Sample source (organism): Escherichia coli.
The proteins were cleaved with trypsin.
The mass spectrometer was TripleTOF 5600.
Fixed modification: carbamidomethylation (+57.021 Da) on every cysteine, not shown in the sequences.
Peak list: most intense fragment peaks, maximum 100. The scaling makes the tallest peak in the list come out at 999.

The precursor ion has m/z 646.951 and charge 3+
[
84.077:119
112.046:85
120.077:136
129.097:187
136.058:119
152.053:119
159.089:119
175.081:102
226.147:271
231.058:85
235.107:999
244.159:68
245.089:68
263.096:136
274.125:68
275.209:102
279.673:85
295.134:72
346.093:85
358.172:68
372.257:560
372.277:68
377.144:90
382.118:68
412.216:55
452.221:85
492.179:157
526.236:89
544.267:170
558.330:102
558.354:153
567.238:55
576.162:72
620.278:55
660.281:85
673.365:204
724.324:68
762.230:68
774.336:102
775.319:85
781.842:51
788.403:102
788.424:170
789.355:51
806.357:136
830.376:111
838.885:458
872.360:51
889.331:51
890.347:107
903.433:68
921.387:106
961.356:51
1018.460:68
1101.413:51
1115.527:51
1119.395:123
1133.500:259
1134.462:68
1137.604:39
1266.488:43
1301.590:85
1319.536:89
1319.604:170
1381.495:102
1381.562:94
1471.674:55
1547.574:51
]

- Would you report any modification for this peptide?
  No.

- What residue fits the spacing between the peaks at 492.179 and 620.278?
  The interval measures 128.099 and matches lysine (K), residue mass 128.095.

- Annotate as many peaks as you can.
  159.089: imm. W, 235.107: a2, 245.089: b2-H2O, 275.209: y2, 279.673: y4(2+), 358.172: int(NDK), 372.257: y3, 377.144: b3, 452.221: y7(2+), 492.179: b4, 558.330: y4, 567.238: y9(2+), 620.278: b5, 660.281: y10(2+), 673.365: y5, 724.324: y11(2+), 781.842: y12(2+), 788.403: y6, 806.357: b6, 903.433: y7, 921.387: b7, 1018.460: y8, 1319.536: y10, 1381.495: b11

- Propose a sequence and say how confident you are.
  DFNDKWDDDDDWPKK
Confidence: almost certain, 99%